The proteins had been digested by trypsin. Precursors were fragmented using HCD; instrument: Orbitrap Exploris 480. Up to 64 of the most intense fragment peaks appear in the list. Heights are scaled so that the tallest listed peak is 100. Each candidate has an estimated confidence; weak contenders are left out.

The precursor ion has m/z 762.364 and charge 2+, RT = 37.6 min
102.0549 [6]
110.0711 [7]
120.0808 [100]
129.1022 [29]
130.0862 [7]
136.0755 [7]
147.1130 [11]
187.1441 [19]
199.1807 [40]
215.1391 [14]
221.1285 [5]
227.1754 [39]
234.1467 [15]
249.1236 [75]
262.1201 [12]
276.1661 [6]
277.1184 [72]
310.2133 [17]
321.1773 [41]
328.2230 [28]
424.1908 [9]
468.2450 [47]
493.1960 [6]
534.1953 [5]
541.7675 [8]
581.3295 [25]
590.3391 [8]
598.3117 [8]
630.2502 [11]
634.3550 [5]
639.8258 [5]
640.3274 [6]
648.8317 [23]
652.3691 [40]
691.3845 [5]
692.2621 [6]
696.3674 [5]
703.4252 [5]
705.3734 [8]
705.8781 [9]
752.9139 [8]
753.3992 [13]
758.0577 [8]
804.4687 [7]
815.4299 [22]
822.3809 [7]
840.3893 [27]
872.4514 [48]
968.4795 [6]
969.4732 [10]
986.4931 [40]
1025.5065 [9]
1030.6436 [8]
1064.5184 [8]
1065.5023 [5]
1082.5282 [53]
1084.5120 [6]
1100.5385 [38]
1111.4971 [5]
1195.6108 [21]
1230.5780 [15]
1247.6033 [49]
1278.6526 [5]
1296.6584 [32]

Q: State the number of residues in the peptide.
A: Peptide length = 13 residues.

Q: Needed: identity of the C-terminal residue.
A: K = lysine.

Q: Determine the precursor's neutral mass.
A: 1522.713 Da, the result of (m/z minus 1.00728) times 2.

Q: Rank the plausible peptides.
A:
- FEFNNGYALFSSK	near certain

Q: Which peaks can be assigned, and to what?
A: y1 = 147.1130 | y2 = 234.1467 | y3 = 321.1773 | y4 = 468.2450 | y5 = 581.3295 | y6 = 652.3691 | y7 = 815.4299 | y8 = 872.4514 | y9 = 986.4931 | y10 = 1100.5385 | y11 = 1247.6033 | b2 = 277.1184 | b3 = 424.1908 | y1-H2O = 129.1022 | y1-NH3 = 130.0862 | y6-H2O = 634.3550 | y9-H2O = 968.4795 | y9-NH3 = 969.4732 | y10-H2O = 1082.5282 | y10-H2O++ = 541.7675 | y11-NH3 = 1230.5780 | b6-NH3 = 692.2621 | a2 = 249.1236 | FN internal = 262.1201 | imm. E = 102.0549 | imm. F = 120.0808 | imm. Y = 136.0755

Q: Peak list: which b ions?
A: b2 and b3.

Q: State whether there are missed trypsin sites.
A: Missed sites: 0.

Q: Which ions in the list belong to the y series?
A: y1, y2, y3, y4, y5, y6, y7, y8, y9, y10 and y11.